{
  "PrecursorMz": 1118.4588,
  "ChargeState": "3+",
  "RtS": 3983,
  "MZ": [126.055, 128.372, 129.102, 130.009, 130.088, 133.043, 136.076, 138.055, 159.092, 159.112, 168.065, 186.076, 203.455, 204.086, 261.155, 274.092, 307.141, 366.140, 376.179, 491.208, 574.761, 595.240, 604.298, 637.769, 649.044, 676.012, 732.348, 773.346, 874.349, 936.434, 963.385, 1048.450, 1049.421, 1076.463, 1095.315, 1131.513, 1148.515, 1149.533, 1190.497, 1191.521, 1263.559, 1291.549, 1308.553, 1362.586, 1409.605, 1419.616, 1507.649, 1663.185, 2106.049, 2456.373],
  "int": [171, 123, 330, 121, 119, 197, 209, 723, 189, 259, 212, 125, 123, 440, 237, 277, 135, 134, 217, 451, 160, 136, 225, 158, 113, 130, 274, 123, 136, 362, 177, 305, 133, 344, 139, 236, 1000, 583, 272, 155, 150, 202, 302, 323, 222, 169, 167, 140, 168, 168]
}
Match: SVC[Carbamidomethyl]QRGDC[Carbamidomethyl]INTAGSYDC[Carbamidomethyl]TC[Carbamidomethyl]PDGFQLDDNK
Confidence: 0.99
Other candidates: none
Precursor mass error: +1.7 ppm; Cleavages seen: 15 of 28; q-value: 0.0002; Species: Homo sapiens; Neutral mass: 3352.355 Da; Order taken from the database: S1-C8, S14-C17, P20-D21, G22-F23, N28-K29
Ions assigned:
y2	261.16
y3	376.18
y4	491.21
y5	604.30
y6	732.35
y8	936.43
y10	1148.52
y10^2	574.76
y11	1308.55
y12	1409.61
b8	963.39
b9	1076.46
b10	1190.50
b11	1291.55
b12	1362.59
b13	1419.62
y1-H2O	129.10
y1-NH3	130.09
y10-NH3	1131.51
b11-NH3^2	637.77
a2	159.11
a11	1263.56
immonium C(cam)	133.04
immonium Y	136.08

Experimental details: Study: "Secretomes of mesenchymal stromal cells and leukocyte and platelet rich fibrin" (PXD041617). Source organism: Homo sapiens. Sample details: material: L-PRF conditioned medium; extract: conditioned medium, 3 kDa ultrafiltration. Digestion: trypsin. Fragment spectra were generated by HCD and measured on LTQ Orbitrap Elite.